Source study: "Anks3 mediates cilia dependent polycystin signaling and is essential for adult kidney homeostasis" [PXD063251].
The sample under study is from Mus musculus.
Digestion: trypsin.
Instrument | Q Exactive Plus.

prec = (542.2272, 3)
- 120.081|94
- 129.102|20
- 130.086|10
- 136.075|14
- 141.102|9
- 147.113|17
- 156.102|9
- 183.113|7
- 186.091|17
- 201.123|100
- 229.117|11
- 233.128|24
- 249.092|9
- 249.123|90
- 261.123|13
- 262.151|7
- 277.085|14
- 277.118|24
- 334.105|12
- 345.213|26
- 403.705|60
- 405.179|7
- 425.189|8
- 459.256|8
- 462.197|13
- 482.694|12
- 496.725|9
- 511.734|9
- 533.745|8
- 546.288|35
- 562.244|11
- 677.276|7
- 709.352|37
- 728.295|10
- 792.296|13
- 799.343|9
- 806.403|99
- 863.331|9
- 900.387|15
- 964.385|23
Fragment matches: y1 +K 147.11, y3 +MM(+15.99) 425.19, y4 +H 562.24, y5 +D 677.28, y6 +D 792.30, y7 +A 863.33, y8 +T 964.39, y8++ 482.69, b2 +DI 229.12, y1-H2O 129.10, y1-NH3 130.09, y2-NH3 277.12, y6-CH4SO 728.30, y8-CH4SO 900.39, a2 201.12, int(M(+15.99)EG) 334.11
Call: DIM(+15.99)EGVTADDHMM(+15.99)K (possible, 50%); DIM(+15.99)EGVTADDHM(+15.99)MK (possible, 45%)
The doubt is over which residue is modified.
Measured neutral mass: 1623.660 Da
Probable co-eluting peptide: FEPYSNPTK (2+), giving y3 345.21, y4 459.26, y5 546.29, y6 709.35, y7 806.40